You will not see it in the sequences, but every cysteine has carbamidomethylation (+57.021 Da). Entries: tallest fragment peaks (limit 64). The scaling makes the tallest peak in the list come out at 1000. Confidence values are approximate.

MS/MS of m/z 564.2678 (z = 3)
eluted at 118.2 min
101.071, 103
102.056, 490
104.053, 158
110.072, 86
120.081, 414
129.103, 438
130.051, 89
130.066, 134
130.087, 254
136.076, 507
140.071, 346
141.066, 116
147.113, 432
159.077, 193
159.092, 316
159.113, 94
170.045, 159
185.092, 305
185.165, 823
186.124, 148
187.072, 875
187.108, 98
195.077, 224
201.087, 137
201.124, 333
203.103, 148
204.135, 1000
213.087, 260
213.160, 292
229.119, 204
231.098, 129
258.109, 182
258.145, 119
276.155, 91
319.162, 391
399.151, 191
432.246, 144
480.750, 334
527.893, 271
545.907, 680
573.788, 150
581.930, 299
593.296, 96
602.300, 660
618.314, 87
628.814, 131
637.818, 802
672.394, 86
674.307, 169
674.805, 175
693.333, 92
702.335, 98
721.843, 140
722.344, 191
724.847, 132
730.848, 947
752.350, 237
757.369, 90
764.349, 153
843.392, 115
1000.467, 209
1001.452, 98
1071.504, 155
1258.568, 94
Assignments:
m/z 147.113: y1 +K
m/z 204.135: y2 +G
m/z 319.162: y3 +N(+0.98)
m/z 432.246: y4 +L
m/z 618.314: y6 +GE
m/z 480.750: y8^2 +WR
m/z 573.788: y9^2 +W
m/z 602.300: y10^2 +G
m/z 637.818: y11^2 +A
m/z 702.335: y12^2 +E
m/z 730.848: y13^2 +G
m/z 231.098: b2 +ET
m/z 129.103: y1-H2O
m/z 130.087: y1-NH3
m/z 186.124: y2-H2O
m/z 187.108: y2-NH3
m/z 593.296: y10-H2O^2
m/z 628.814: y11-H2O^2
m/z 693.333: y12-H2O^2
m/z 721.843: y13-H2O^2
m/z 722.344: y13-NH3^2
m/z 213.087: b2-H2O
m/z 399.151: b4-H2O
m/z 102.056: a1
m/z 203.103: a2
m/z 141.066: int(TG-H2O)
m/z 159.077: int(TG)
m/z 187.072: int(GE)
m/z 201.087: int(EA)
m/z 201.124: int(LN(+0.98)-CO)
m/z 229.119: int(LN(+0.98))
m/z 258.109: int(GEA)
m/z 159.092: imm. W
Potential peptides:
- ETGEAGWWRGELN(+0.98)GK (99%)
Theoretical neutral mass: 1689.7747 Da | Error: +4.1 ppm | Explained intensity: 60% | Backbone bonds with an ion: 11 of 14 | Protein match: CD2-associated protein (CD2AP, Q9Y5K6) | Species: Homo sapiens | Order taken from the database: E1-T2, W8-R9, G10-E11

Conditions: Source organism: Homo sapiens. The protease used was trypsin. Precursors were fragmented using HCD.